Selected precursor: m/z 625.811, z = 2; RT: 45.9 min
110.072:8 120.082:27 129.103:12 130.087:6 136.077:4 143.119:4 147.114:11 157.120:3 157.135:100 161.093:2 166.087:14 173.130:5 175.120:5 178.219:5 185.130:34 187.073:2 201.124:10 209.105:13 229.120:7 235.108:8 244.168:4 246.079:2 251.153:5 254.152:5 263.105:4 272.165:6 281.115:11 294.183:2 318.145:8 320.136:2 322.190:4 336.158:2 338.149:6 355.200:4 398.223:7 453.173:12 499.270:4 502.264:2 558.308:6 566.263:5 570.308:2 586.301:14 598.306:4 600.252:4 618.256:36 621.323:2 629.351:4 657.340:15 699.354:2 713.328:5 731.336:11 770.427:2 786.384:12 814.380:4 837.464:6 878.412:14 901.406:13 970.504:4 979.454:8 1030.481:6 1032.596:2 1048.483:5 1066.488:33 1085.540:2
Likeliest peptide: ALSTFIHAEDF
Probability correct: 99%
Competing matches: none
Molecular formula: C58H83N13O18 | Calculated mass: 1249.5979 Da | Backbone bonds with an ion: 8 of 10 | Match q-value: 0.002 | Precursor neutral mass: 1249.607 Da
Peak labels:
110.072 8 Imm-H
120.082 27 Imm-F
129.103 12 unassigned
130.087 6 unassigned
136.077 4 unassigned
143.119 4 unassigned
147.114 11 unassigned
157.120 3 unassigned
157.135 100 a2
161.093 2 unassigned
166.087 14 y1
173.130 5 int. LS-CO
175.120 5 unassigned
178.219 5 unassigned
185.130 34 b2
187.073 2 unassigned
201.124 10 int. LS
209.105 13 int. HA
229.120 7 unassigned
235.108 8 unassigned
244.168 4 a3
246.079 2 unassigned
251.153 5 int. IH
254.152 5 b3-H2O
263.105 4 y2-H2O
272.165 6 b3
281.115 11 y2
294.183 2 unassigned
318.145 8 int. STF-H2O
320.136 2 int. HAE-H2O
322.190 4 int. IHA
336.158 2 int. STF
338.149 6 int. HAE
355.200 4 b4-H2O
398.223 7 int. FIH
453.173 12 int. HAED
499.270 4 int. TFIH
502.264 2 b5-H2O
558.308 6 unassigned
566.263 5 unassigned
570.308 2 unassigned
586.301 14 unassigned
598.306 4 unassigned
600.252 4 y5-H2O
618.256 36 y5
621.323 2 unassigned
629.351 4 unassigned
657.340 15 unassigned
699.354 2 unassigned
713.328 5 y6-H2O
731.336 11 y6
770.427 2 b7
786.384 12 unassigned
814.380 4 unassigned
837.464 6 unassigned
878.412 14 y7
901.406 13 unassigned
970.504 4 b9
979.454 8 y8
1030.481 6 unassigned
1032.596 2 unassigned
1048.483 5 y9-H2O
1066.488 33 y9
1085.540 2 b10

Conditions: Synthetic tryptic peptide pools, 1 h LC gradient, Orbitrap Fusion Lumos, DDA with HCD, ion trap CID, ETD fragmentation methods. Sample details: run type: standard; material: synthetic tryptic peptide pool. Dissociation method: HCD. The sample consists of synthetic peptides.